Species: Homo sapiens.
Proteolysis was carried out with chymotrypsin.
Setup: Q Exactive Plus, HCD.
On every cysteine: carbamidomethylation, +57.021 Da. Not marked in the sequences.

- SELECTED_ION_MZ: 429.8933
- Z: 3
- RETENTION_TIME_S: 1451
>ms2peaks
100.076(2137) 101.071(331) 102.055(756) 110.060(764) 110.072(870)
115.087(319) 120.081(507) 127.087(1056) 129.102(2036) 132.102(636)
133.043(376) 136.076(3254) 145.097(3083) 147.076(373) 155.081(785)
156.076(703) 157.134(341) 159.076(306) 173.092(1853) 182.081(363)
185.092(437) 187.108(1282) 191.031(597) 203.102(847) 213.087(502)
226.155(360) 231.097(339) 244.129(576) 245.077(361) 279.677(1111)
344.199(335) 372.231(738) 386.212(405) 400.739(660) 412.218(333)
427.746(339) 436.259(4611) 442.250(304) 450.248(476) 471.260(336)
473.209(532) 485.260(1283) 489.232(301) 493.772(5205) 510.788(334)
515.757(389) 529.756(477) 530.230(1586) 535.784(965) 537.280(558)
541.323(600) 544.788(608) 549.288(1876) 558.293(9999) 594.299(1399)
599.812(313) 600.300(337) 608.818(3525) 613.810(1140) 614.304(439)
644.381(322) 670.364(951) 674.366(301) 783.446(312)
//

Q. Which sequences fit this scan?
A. ATEDALEVRRQ
P(correct): 99%

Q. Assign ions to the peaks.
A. {"y9++": 558.293, "y8++": 493.772, "y7++": 436.259, "y10++": 608.818, "a2": 145.097, "y9-H2O++": 549.288, "b2": 173.092, "y8-NH3++": 485.260, "y4++": 279.677, "y5-NH3": 670.364, "TE-CO internal": 203.102, "b2-H2O": 155.081, "immonium E": 102.055, "y6++": 400.739, "y4-NH3": 541.323, "TE-H2O internal": 213.087, "y1": 147.076, "ED internal": 245.077, "TE internal": 231.097, "y7-NH3++": 427.746, "y10-NH3++": 600.300, "y5++": 344.199, "immonium Q": 101.071, "y10-H2O++": 599.812, "y6-NH3": 783.446, "y3-NH3": 442.250}

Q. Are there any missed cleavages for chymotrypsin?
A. 1 missed: after L6.